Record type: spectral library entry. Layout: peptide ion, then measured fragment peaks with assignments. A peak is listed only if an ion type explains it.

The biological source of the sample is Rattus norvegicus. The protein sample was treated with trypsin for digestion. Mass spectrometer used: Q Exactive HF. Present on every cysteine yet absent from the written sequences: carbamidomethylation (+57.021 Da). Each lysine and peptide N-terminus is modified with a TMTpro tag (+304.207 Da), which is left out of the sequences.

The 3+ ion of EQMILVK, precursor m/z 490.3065
185.165 66 internal-LV-CO
199.180 28 internal-IL-CO
213.160 13 internal-LV
227.175 14 internal-IL
275.698 14 y2(2+)
305.214 96 whole tag
406.262 12 a1
434.256 171 b1
451.320 690 y1
534.320 67 a2
550.388 505 y2
562.315 861 b2
663.472 316 y3
665.361 184 a3
676.329 11 b3-NH3
693.356 999 b3
776.556 27 y4
778.446 62 a4
806.440 324 b4
919.525 58 b5
Assignment confidence: confident